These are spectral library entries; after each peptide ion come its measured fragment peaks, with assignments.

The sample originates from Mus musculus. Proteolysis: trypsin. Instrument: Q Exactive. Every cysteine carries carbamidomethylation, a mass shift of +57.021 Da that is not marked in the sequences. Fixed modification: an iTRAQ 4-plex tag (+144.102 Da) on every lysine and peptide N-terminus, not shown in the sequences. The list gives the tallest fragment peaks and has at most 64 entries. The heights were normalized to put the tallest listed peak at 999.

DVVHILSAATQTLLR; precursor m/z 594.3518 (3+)
mass = 110.071 | rel_int = 389 | annotation = H immonium
mass = 120.081 | rel_int = 45
mass = 136.075 | rel_int = 37
mass = 145.109 | rel_int = 23 | annotation = tag ion
mass = 158.092 | rel_int = 27 | annotation = y1-NH3+
mass = 169.133 | rel_int = 28
mass = 175.119 | rel_int = 183 | annotation = y1+
mass = 199.180 | rel_int = 64 | annotation = internal IL-CO
mass = 212.103 | rel_int = 22 | annotation = internal TQ-H2O
mass = 223.156 | rel_int = 23 | annotation = internal HI-CO
mass = 227.175 | rel_int = 20 | annotation = internal IL
mass = 229.154 | rel_int = 35
mass = 230.113 | rel_int = 42 | annotation = internal TQ
mass = 251.150 | rel_int = 22 | annotation = internal HI
mass = 260.136 | rel_int = 52 | annotation = b1+
mass = 271.176 | rel_int = 58 | annotation = y2-NH3+
mass = 276.175 | rel_int = 29
mass = 284.172 | rel_int = 187
mass = 286.009 | rel_int = 23
mass = 288.203 | rel_int = 29 | annotation = y2+
mass = 291.214 | rel_int = 54
mass = 296.196 | rel_int = 26
mass = 297.167 | rel_int = 63
mass = 298.169 | rel_int = 944 | annotation = b4++
mass = 313.150 | rel_int = 34 | annotation = internal TQT-H2O
mass = 331.160 | rel_int = 25 | annotation = internal TQT
mass = 331.209 | rel_int = 40 | annotation = a2+
mass = 340.713 | rel_int = 86
mass = 343.198 | rel_int = 20 | annotation = internal QTL
mass = 354.712 | rel_int = 214 | annotation = b5++
mass = 355.069 | rel_int = 38
mass = 356.071 | rel_int = 85
mass = 359.204 | rel_int = 269 | annotation = b2+
mass = 384.259 | rel_int = 22 | annotation = y3-NH3+
mass = 392.263 | rel_int = 29
mass = 401.287 | rel_int = 29 | annotation = y3+
mass = 411.253 | rel_int = 80 | annotation = b6++
mass = 430.278 | rel_int = 130 | annotation = a3+
mass = 445.764 | rel_int = 195 | annotation = b7-H2O++
mass = 454.769 | rel_int = 80 | annotation = b7++
mass = 456.269 | rel_int = 59
mass = 458.273 | rel_int = 999 | annotation = b3+
mass = 481.284 | rel_int = 45 | annotation = b8-H2O++
mass = 491.330 | rel_int = 29
mass = 502.335 | rel_int = 105 | annotation = y4+
mass = 567.337 | rel_int = 277
mass = 613.365 | rel_int = 32 | annotation = y5-NH3+
mass = 630.394 | rel_int = 111 | annotation = y5+
mass = 637.329 | rel_int = 23
mass = 655.341 | rel_int = 24
mass = 688.453 | rel_int = 31
mass = 708.416 | rel_int = 58 | annotation = b5+
mass = 713.432 | rel_int = 20 | annotation = y6-H2O+
mass = 731.441 | rel_int = 229 | annotation = y6+
mass = 751.380 | rel_int = 31
mass = 752.372 | rel_int = 49
mass = 802.479 | rel_int = 271 | annotation = y7+
mass = 873.516 | rel_int = 237 | annotation = y8+
mass = 916.520 | rel_int = 40
mass = 942.535 | rel_int = 57 | annotation = y9-H2O+
mass = 960.547 | rel_int = 845 | annotation = y9+
mass = 1055.618 | rel_int = 37 | annotation = y10-H2O+
mass = 1073.630 | rel_int = 479 | annotation = y10+
mass = 1186.709 | rel_int = 47 | annotation = y11+
Conf.: almost certain, 99%